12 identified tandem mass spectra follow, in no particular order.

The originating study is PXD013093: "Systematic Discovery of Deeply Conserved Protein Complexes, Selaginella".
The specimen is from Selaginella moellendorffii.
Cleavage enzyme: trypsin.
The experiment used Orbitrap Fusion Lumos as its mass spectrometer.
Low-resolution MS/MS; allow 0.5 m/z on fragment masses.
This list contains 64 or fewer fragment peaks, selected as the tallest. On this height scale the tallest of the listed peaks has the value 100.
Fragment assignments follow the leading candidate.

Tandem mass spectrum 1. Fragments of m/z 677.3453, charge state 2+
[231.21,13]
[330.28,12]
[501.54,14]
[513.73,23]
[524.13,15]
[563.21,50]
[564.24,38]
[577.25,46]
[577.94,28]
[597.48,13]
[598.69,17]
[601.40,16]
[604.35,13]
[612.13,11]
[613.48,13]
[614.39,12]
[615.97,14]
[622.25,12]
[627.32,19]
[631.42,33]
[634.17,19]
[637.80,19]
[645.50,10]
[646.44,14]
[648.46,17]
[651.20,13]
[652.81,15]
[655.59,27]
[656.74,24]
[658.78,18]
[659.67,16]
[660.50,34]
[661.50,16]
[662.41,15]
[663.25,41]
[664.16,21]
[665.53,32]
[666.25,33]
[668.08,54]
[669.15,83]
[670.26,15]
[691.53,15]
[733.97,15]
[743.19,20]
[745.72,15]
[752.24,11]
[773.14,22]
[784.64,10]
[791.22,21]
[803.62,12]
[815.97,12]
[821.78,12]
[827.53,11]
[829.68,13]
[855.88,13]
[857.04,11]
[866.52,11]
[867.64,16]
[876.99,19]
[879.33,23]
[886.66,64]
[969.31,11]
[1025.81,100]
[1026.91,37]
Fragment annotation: 330.28 [b3] | 563.21 [y4] | 663.25 [b6] | 664.16 [b6 isotope] | 668.08 [p-H2O++] | 669.15 [p-NH3++] | 791.22 [b7]
Best match: DITSFVQQLM[Oxidation]R
Assignment confidence: 90%
Alternative assignments: none
Elemental formula: C58H96N16O19S
Calculated mass: 1352.6758 Da
Stretches of unproven order: D1-T3, S4-V6, Q8-R11

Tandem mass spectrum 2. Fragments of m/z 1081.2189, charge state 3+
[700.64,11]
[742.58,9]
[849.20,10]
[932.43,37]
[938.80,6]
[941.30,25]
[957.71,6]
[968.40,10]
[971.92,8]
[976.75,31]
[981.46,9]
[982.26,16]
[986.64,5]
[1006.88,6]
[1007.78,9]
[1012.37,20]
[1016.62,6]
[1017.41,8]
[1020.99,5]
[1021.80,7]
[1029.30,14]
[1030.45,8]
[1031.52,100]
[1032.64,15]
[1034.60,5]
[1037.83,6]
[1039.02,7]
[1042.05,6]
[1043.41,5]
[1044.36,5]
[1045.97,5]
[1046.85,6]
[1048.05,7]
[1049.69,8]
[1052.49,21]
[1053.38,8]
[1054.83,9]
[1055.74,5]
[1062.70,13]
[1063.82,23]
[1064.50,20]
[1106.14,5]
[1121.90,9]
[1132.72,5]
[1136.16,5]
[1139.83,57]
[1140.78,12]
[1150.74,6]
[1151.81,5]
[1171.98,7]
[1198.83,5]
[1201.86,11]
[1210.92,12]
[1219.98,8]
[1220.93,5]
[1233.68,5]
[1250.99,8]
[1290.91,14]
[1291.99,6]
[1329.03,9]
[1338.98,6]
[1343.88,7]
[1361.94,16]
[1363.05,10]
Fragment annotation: 700.64 [y6] | 742.58 [b7] | 941.30 [y20++] | 976.75 [y21++] | 981.46 [b21++] | 1007.78 [b22-H2O++] | 1012.37 [y22++] | 1052.49 [b23++] | 1054.83 [b11-H2O] | 1055.74 [b11-H2O isotope] | 1139.83 [y11] | 1140.78 [y11 isotope] | 1171.98 [y25++] | 1201.86 [b12-H2O] | 1210.92 [y12] | 1219.98 [b12] | 1220.93 [b12 isotope] | 1250.99 [y27++] | 1290.91 [b13] | 1291.99 [b13 isotope] | 1329.03 [y29++] | 1338.98 [y14] | 1343.88 [b14-H2O] | 1361.94 [b14] | 1363.05 [b14 isotope]
Best match: LETELGVSAATFAAPVAM[Oxidation]AGGAAPAEAAPVVEEK
Assignment confidence: 90%
Alternative assignments: none
Elemental formula: C142H229N35O49S
Calculated mass: 3240.6224 Da
Taxon: Selaginella moellendorffii
Stretches of unproven order: L1-L5, G6-V7, S8-A9, A10-F12, P15-G20, P24-A28, P29-K34

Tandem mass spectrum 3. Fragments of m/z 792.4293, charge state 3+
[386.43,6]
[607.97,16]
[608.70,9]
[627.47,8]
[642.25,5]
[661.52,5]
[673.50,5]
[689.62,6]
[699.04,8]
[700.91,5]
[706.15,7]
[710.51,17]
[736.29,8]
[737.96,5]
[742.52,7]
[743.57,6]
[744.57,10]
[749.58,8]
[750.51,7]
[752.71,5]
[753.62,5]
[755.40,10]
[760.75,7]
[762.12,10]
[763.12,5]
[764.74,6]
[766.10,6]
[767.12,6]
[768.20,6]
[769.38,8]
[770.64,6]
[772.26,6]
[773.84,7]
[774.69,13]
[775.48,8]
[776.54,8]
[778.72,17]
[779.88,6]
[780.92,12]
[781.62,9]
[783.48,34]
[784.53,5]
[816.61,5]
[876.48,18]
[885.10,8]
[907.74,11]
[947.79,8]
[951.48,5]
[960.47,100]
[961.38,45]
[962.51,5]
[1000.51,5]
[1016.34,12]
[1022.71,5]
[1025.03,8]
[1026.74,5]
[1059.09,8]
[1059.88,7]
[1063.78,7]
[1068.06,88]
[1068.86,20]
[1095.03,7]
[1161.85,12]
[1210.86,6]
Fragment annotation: 607.97 [y12++] | 673.50 [y7] | 744.57 [y8] | 749.58 [y15++] | 816.61 [b15++] | 907.74 [y9] | 947.79 [a9] | 960.47 [y19++] | 1068.06 [y21++] | 1161.85 [b11]
Best match: LQSQPAPRPGEPPIYAGAIDAVK
Assignment confidence: 90%
Alternative assignments: none
Elemental formula: C107H171N29O32
Calculated mass: 2374.2645 Da
Stretches of unproven order: L1-Q2, S3-Q4, P5-R8, P9-E11, P12-I14, G17-K23

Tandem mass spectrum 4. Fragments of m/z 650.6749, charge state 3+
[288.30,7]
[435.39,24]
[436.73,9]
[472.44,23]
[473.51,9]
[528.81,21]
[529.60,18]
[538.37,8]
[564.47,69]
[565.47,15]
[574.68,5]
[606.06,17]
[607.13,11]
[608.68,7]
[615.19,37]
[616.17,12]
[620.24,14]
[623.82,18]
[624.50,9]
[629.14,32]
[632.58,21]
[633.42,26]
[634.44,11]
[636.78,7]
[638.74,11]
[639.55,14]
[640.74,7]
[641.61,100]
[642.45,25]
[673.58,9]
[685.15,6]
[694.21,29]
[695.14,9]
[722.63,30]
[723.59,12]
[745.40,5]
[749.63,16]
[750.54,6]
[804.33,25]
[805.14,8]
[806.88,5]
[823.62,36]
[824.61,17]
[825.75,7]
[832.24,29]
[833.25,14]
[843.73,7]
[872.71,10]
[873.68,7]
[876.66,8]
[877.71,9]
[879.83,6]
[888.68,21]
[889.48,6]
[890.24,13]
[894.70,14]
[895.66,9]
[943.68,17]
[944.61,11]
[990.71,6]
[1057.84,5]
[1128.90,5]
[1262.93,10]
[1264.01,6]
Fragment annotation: 288.30 [y2] | 435.39 [y3] | 472.44 [b10++ or b4-NH3] | 528.81 [b11++] | 564.47 [y4] | 565.47 [y4 isotope] | 606.06 [b13-H2O++] | 615.19 [b13++] | 639.55 [y13++] | 641.61 [b14-H2O++] | 673.58 [b6] | 685.15 [b15-H2O++] | 694.21 [b15++] | 722.63 [y6] | 723.59 [y6 isotope] | 749.63 [b16-H2O++] | 823.62 [y7] | 824.61 [y7 isotope] | 832.24 [b17++] | 843.73 [y17-H2O++] | 872.71 [b9] | 873.68 [b9 isotope] | 876.66 [y8-H2O] | 879.83 [b18-H2O++] | 888.68 [b18++] | 894.70 [y8] | 895.66 [y8 isotope] | 943.68 [b10] | 944.61 [b10 isotope] | 990.71 [y9-NH3]
Best match: M[Oxidation]VQNAIAGAAIATASEFLR
Assignment confidence: 99%
Alternative assignments: none
Elemental formula: C84H140N24O27S
Calculated mass: 1949.0040 Da
Taxon: Selaginella moellendorffii
Stretches of unproven order: M1-I6, A7-A9, A14-S15

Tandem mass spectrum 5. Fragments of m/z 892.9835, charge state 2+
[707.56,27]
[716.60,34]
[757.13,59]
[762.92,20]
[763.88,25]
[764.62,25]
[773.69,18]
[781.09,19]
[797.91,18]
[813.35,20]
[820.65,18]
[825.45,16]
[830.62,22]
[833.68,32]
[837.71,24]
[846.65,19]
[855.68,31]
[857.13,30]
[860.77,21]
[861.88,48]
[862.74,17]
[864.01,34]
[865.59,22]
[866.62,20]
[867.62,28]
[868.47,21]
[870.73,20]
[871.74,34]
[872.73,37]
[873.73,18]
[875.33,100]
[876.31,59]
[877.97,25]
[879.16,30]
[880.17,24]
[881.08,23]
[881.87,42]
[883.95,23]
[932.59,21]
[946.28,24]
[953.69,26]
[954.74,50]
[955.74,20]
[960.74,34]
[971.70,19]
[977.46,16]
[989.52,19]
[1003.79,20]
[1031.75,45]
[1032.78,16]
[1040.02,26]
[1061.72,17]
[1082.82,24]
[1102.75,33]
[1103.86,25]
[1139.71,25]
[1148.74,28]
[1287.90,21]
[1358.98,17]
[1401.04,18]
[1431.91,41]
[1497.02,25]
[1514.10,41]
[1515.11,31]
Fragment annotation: 954.74 [b10-H2O] | 955.74 [b10-H2O isotope] | 960.74 [y8] | 1031.75 [y9] | 1032.78 [y9 isotope] | 1102.75 [y10] | 1103.86 [y10 isotope] | 1287.90 [y12 or b13] | 1358.98 [y13] | 1401.04 [b14] | 1497.02 [b15-NH3] | 1514.10 [b15] | 1515.11 [b15 isotope]
Best match: LSLLANAAAM[Oxidation]ADELLPR
Assignment confidence: 99%
Alternative assignments: none
Elemental formula: C77H133N21O25S
Calculated mass: 1783.9502 Da
Stretches of unproven order: L1-L4, A5-A7, M10-L14, P16-R17

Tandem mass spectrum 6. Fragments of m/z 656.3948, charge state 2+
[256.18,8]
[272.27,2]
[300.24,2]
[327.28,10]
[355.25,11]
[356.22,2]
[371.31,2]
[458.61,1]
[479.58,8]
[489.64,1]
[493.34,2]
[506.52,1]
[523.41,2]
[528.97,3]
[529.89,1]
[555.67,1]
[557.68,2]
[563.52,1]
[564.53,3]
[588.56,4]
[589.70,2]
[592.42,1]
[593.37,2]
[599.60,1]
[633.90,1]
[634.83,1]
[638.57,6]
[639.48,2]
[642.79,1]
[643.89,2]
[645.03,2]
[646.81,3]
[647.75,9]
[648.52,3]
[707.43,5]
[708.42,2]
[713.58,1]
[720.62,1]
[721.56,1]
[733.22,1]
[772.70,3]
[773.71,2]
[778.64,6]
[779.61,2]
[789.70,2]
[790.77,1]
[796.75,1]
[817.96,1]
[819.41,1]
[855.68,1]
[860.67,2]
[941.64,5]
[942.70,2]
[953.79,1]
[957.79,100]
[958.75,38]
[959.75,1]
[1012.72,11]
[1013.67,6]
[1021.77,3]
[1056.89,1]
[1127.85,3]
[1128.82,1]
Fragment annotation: 256.18 [b3] | 327.28 [a4] | 355.25 [b4] | 356.22 [b4 isotope] | 479.58 [y9++] | 523.41 [b6] | 528.97 [y10++] | 564.53 [y11++] | 647.75 [p-H2O++] | 957.79 [y9] | 958.75 [y9 isotope] | 1127.85 [y11] | 1128.82 [y11 isotope]
Best match: LAAVPAMTVVALR
Assignment confidence: 99%
Alternative assignments: none
Elemental formula: C59H106N16O15S
Calculated mass: 1310.7744 Da
Taxon: Selaginella moellendorffii
Stretches of unproven order: L1-A2, P5-A6, M7-R13

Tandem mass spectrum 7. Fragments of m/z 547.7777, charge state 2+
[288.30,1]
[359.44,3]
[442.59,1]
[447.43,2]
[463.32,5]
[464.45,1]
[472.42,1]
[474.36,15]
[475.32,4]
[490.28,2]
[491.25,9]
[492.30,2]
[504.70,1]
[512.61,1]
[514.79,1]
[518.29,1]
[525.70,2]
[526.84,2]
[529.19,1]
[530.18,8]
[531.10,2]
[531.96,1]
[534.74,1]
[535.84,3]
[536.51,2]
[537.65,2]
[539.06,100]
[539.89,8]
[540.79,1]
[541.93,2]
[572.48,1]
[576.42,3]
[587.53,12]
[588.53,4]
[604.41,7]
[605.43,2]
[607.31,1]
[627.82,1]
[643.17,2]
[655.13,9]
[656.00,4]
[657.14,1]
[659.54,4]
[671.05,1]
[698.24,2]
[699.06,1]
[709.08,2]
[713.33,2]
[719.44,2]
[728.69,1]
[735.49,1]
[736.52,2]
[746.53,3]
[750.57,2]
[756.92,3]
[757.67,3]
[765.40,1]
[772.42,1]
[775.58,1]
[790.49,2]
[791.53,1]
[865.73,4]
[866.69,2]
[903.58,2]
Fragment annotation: 359.44 [y3] | 474.36 [y4] | 475.32 [y4 isotope] | 491.25 [b4-NH3] | 492.30 [b4-NH3 isotope] | 539.06 [p-H2O++] | 587.53 [y5] | 588.53 [y5 isotope] | 604.41 [b5-NH3] | 605.43 [b5-NH3 isotope] | 736.52 [b6] | 865.73 [y7] | 866.69 [y7 isotope] | 903.58 [b8-NH3]
Best match: QTDYIDALR
Assignment confidence: 99%
Alternative assignments: none
Elemental formula: C47H75N13O17
Calculated mass: 1093.5404 Da
Stretches of unproven order: Q1-T2, D3-Y4, A7-R9

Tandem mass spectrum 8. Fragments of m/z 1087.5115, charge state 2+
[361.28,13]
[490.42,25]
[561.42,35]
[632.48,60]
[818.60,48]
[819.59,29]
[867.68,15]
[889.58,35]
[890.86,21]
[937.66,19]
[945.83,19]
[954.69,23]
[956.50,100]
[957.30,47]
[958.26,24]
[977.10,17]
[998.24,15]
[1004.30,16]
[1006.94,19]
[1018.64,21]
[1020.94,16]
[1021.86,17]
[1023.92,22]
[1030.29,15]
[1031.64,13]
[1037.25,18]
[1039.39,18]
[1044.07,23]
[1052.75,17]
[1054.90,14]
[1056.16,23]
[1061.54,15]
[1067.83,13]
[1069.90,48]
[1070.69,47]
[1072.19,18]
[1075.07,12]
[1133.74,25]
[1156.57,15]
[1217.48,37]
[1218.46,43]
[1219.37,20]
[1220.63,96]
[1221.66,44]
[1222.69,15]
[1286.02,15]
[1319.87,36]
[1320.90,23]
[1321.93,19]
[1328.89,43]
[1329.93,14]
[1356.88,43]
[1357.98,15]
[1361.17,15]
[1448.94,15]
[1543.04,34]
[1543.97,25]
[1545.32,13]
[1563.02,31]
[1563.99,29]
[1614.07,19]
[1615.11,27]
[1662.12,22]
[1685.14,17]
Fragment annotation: 361.28 [y2] | 490.42 [y3] | 561.42 [y4] | 632.48 [y5] | 818.60 [y6] | 819.59 [y6 isotope] | 889.58 [y7] | 937.66 [b9-NH3] | 954.69 [b9] | 1018.64 [y8] | 1133.74 [y9] | 1156.57 [b11] | 1220.63 [y10] | 1221.66 [y10 isotope] | 1286.02 [b12] | 1319.87 [y11] | 1320.90 [y11 isotope] | 1356.88 [b13] | 1357.98 [b13 isotope] | 1448.94 [y12] | 1543.04 [b14] | 1543.97 [b14 isotope] | 1563.02 [y13] | 1563.99 [y13 isotope] | 1614.07 [b15] | 1662.12 [y14] | 1685.14 [b16]
Best match: AQAEIVNEVSDEAWAAEWR
Assignment confidence: 99%
Alternative assignments: none
Elemental formula: C95H140N26O33
Calculated mass: 2173.0076 Da
Stretches of unproven order: A1-I5, W18-R19

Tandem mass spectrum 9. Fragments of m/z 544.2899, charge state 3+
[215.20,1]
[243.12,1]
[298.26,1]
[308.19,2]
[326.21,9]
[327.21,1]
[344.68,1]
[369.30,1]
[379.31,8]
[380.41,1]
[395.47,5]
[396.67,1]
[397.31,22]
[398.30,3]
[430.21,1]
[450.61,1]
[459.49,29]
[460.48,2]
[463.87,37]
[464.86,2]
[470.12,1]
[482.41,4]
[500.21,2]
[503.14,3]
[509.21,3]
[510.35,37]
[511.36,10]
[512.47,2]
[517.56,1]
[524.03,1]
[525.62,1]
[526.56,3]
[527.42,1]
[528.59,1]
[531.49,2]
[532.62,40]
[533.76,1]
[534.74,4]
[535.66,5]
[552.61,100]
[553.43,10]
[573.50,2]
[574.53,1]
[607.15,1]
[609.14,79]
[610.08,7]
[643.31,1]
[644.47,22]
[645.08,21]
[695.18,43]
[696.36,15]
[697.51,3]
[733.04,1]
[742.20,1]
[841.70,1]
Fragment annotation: 326.21 [b3-H2O] | 395.47 [y6++] | 397.31 [b4-H2O] | 398.30 [b4-H2O isotope] | 459.49 [y7++] | 463.87 [y11+++] | 510.35 [b5-H2O] | 511.36 [b5-H2O isotope] | 552.61 [y8++] | 573.50 [y4] | 609.14 [y9++] | 644.47 [y10++] | 695.18 [y11++]
Best match: EITALWQTDELRR
Assignment confidence: 99%
Alternative assignments: none
Elemental formula: C71H115N21O23
Calculated mass: 1629.8475 Da
Stretches of unproven order: E1-I2, T8-D9, E10-R13

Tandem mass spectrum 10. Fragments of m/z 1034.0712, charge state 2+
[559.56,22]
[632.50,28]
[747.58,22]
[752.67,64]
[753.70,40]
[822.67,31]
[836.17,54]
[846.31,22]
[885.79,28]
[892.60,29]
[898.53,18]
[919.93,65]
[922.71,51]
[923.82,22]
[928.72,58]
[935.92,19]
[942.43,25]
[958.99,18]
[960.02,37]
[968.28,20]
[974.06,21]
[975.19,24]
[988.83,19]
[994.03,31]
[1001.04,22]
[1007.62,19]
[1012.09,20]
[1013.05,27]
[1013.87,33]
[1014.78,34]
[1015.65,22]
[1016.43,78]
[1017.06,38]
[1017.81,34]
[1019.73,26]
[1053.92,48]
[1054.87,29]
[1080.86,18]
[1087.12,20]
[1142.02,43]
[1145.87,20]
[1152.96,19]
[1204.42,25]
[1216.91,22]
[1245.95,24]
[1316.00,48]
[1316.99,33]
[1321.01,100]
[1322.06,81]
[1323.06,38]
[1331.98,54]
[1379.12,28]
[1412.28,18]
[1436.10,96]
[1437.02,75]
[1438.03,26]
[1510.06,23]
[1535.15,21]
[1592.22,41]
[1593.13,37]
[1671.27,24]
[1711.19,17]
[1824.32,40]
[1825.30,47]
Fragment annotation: 632.50 [b7] | 747.58 [b8] | 752.67 [y8] | 753.70 [y8 isotope] | 846.31 [y18++] | 922.71 [y10] | 923.82 [y10 isotope] | 1014.78 [b11] | 1015.65 [b11 isotope] | 1053.92 [y11] | 1054.87 [y11 isotope] | 1145.87 [b12] | 1152.96 [y12] | 1316.00 [b14] | 1316.99 [b14 isotope] | 1321.01 [y14] | 1322.06 [y14 isotope] | 1436.10 [y15] | 1437.02 [y15 isotope] | 1535.15 [y16] | 1592.22 [y17] | 1593.13 [y17 isotope] | 1711.19 [b19] | 1824.32 [b20] | 1825.30 [b20 isotope]
Best match: SFAAVGVDPAVMGIGPAVAIPK
Assignment confidence: 99%
Alternative assignments: none
Elemental formula: C95H155N23O26S
Calculated mass: 2066.1234 Da
Stretches of unproven order: S1-A4, P9-A10, G13-I14, G15-A19, P21-K22

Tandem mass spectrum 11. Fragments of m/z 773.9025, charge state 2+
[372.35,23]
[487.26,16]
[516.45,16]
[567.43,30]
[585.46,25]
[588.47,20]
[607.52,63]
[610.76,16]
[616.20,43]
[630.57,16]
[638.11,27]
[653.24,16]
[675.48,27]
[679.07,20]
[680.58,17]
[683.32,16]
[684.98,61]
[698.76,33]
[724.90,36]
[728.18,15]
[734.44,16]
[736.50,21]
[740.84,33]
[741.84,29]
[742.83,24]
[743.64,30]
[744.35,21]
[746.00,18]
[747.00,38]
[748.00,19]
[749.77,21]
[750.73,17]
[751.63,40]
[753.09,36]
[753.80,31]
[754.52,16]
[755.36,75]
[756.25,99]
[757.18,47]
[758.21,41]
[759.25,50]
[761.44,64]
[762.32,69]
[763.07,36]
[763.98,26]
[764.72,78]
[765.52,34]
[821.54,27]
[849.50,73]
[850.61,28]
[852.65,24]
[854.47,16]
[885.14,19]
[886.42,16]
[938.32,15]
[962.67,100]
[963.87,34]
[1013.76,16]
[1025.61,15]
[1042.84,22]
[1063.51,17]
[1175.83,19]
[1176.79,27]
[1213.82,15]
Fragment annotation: 372.35 [y3] | 487.26 [y4] | 567.43 [b5-H2O] | 585.46 [b5] | 588.47 [y5] | 653.24 [y12++] | 675.48 [y6] | 680.58 [b6-H2O] | 698.76 [b6] | 762.32 [y7] | 764.72 [p-H2O++] | 849.50 [y8] | 850.61 [y8 isotope] | 854.47 [b8-H2O] | 962.67 [y9] | 963.87 [y9 isotope] | 1175.83 [b11] | 1176.79 [y11]
Best match: EIQTLLSSSTDPQK
Assignment confidence: 99%
Alternative assignments: none
Elemental formula: C65H111N17O26
Calculated mass: 1545.7886 Da
Stretches of unproven order: E1-I2, T4-L5, P12-K14

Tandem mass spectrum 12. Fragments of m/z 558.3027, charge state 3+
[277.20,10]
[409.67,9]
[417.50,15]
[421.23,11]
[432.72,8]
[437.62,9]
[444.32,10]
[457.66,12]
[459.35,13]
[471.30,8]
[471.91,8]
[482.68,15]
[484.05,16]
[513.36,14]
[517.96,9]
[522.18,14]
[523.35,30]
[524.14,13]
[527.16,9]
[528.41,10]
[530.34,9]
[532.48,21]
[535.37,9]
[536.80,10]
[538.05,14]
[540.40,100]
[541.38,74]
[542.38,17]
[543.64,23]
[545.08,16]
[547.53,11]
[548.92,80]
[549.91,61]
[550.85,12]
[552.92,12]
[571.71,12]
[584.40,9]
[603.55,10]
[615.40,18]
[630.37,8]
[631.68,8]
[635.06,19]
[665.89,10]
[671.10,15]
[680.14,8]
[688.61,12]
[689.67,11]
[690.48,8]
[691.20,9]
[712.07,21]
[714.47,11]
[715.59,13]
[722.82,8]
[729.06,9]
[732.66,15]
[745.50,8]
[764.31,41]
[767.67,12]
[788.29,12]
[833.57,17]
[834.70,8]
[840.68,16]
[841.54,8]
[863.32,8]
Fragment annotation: 417.50 [y8++] | 444.32 [b4] | 532.48 [y5] | 571.71 [b11++] | 603.55 [y6] | 680.14 [y13++] | 732.66 [y7] | 764.31 [b15++] | 833.57 [y8] | 834.70 [y8 isotope] | 840.68 [b8] | 841.54 [b8 isotope]
Best match: AGWELALVTEASNLAK
Assignment confidence: 90%
Alternative assignments: none
Elemental formula: C75H121N19O24
Calculated mass: 1671.8832 Da
Stretches of unproven order: A1-W3, L5-V8, S12-A15